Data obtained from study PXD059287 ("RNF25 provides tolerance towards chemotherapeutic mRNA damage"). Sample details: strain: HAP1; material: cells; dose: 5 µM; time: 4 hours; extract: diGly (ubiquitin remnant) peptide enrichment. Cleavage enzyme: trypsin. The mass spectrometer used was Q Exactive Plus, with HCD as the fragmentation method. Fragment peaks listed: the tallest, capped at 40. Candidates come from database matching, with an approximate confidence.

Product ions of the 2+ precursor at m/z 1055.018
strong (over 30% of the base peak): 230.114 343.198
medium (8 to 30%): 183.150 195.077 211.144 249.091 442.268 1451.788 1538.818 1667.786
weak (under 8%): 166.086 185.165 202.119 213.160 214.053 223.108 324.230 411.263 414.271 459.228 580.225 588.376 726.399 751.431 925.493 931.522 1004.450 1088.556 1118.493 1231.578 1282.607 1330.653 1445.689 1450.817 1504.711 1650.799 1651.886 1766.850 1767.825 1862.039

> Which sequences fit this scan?
TQIVYSDDVYK[Label:2H(4)]ENLVDGF, probability 0.99

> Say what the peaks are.
y1 166.09
y2 223.11
y8 925.49
y9 1088.56
y13 1504.71
y14 1667.79
y15 1766.85
b2 230.11
b3 343.20
b4 442.27
b9-17 1004.45
a2 202.12
a4 414.27
internal IV-28 185.17
internal IV 213.16